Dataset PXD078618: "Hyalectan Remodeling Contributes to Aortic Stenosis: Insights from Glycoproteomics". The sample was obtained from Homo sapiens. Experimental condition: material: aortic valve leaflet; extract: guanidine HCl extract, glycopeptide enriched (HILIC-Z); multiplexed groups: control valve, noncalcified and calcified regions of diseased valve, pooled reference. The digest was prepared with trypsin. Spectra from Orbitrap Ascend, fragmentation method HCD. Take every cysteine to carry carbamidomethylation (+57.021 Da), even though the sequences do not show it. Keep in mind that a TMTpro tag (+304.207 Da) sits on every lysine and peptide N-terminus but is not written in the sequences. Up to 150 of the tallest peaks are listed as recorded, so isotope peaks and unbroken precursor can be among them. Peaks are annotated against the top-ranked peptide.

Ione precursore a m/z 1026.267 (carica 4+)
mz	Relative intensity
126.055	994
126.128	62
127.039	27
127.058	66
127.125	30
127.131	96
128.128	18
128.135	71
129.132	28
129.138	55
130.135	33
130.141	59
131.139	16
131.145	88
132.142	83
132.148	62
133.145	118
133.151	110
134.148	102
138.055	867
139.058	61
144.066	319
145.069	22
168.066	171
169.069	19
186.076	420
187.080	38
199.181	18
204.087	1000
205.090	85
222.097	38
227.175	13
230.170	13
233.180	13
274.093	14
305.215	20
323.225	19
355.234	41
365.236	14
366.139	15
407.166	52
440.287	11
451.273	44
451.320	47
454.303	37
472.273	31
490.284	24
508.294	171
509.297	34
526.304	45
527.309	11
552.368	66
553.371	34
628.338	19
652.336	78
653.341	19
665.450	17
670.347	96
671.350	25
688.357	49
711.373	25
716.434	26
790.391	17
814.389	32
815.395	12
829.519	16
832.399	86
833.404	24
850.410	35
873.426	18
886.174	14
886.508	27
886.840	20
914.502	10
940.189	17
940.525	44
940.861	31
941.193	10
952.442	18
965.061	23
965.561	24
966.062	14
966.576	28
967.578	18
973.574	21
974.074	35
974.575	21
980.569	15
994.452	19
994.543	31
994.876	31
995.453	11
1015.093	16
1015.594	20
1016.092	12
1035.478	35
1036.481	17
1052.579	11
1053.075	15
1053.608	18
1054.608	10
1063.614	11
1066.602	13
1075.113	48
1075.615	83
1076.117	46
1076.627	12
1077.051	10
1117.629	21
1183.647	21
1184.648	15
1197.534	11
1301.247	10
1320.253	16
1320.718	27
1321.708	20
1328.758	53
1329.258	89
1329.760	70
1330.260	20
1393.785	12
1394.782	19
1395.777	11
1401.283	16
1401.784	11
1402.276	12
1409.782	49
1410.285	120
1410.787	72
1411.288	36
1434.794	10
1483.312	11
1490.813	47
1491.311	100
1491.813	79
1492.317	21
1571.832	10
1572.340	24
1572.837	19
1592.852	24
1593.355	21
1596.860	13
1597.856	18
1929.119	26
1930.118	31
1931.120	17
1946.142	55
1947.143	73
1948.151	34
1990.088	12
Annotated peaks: 204.087 [HexNAc] | 138.055 [HexNAc fragment] | 186.076 [HexNAc-H2O] | 144.066 [HexNAc fragment] | 168.066 [HexNAc-2H2O] | 1410.285 [Y3 2+ isotope] | 133.145 [tag reporter] | 133.151 [tag reporter] | 134.148 [tag reporter] | 1491.311 [Y4 2+ isotope] | 127.131 [tag reporter] | 1329.258 [Y2 2+ isotope] | 131.145 [tag reporter] | 205.090 [HexNAc isotope] | 132.142 [tag reporter] | 1491.813 [Y4 2+ 2nd isotope] | 1410.787 [Y3 2+ 2nd isotope] | 128.135 [tag reporter] | 1329.760 [Y2 2+ 2nd isotope] | 552.368 [y2] | 126.128 [tag reporter] | 132.148 [tag reporter] | 139.058 [HexNAc fragment isotope] | 130.141 [tag reporter] | 129.138 [tag reporter] | 1328.758 [Y2 2+] | 1409.782 [Y3 2+] | 451.320 [y1] | 1490.813 [Y4 2+] | 940.525 [Y3 3+ isotope] | 187.080 [HexNAc-H2O isotope] | 1411.288 [Y3 2+ 3rd isotope] | 553.371 [y2 isotope] | 130.135 [tag reporter] | 940.861 [Y3 3+ 2nd isotope] | 127.125 [tag reporter] | 129.132 [tag reporter] | 886.508 [Y2 3+ isotope] | 145.069 [HexNAc fragment isotope] | 1117.629 [y7] | 1492.317 [Y4 2+ 3rd isotope] | 886.840 [Y2 3+ 2nd isotope] | 305.215 [cleaved tag] | 1330.260 [Y2 2+ 3rd isotope] | 169.069 [HexNAc-2H2O isotope] | 1394.782 [y9 isotope] | 128.128 [tag reporter] | 940.189 [Y3 3+] | 665.450 [y3] | 131.139 [tag reporter] | 980.569 [y6] | 366.139 [HexHexNAc] | 886.174 [Y2 3+] | 1393.785 [y9] | 1395.777 [y9 2nd isotope] | 440.287 [internal LQVV] | 941.193 [Y3 3+ 3rd isotope]
ID: LLQVVYLHSNNITK plus an N-glycan near 1851 Da; its composition is open, taking the precursor as the M+1 isotope peak [0.90]